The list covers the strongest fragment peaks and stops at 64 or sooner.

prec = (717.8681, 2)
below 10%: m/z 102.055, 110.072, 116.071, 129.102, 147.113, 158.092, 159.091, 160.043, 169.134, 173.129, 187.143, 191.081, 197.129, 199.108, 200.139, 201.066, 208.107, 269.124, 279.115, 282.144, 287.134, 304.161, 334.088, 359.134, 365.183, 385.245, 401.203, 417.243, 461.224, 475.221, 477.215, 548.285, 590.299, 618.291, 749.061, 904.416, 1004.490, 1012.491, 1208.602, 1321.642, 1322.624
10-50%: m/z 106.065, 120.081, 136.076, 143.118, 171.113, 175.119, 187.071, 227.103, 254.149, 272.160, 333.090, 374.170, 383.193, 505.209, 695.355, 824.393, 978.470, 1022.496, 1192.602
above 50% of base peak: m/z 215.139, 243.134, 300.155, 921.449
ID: IEGITPEFMIER (very high, 99%)
PTMs: none; Chemical formula: C64H103N15O20S; Calculated monoisotopic mass: 1433.7225 Da; Backbone bonds with an ion: 11 of 11; Measured neutral mass: 1433.722 Da; Order taken from the database: none
Assigned peaks:
| m/z | ion |
|---|---|
| 921.449 | y7 |
| 300.155 | b3 |
| 215.139 | a2 |
| 243.134 | b2 |
| 1022.496 | y8 |
| 1192.602 | y10 |
| 175.119 | y1 |
| 695.355 | y5 |
| 120.081 | imm(F) |
| 374.170 | int(PEF) |
| 272.160 | a3 |
| 227.103 | int(PE) |
| 143.118 | int(GI-28) |
| 505.209 | int(PEFM) |
| 171.113 | int(GI) |
| 824.393 | y6 |
| 187.071 | int(EG) |
| 102.055 | imm(E) |
| 199.108 | int(TP) |
| 304.161 | y2 |
| 1321.642 | y11 |
| 461.224 | y7^2+ |
| 401.203 | int(EGIT) |
| 282.144 | b3-18 |
| 417.243 | y3 |
| 548.285 | y4 |
| 904.416 | y7-17 |
| 287.134 | y2-17 |
| 618.291 | int(PEFMI) |
| 158.092 | y1-17 |
| 475.221 | int(TPEF) |
| 279.115 | int(FM) |
| 1004.490 | y8-18 |

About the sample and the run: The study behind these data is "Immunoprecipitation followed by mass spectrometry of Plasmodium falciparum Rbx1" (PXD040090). The sample material stems from Plasmodium falciparum 3D7. Sample conditions: genotype: episomal PfRbx1-myc expression; treatment: Myc-Trap immunoprecipitation; extract: anti-Myc immunoprecipitate eluate. The enzyme used for digestion was trypsin. Acquired on Q Exactive HF with HCD.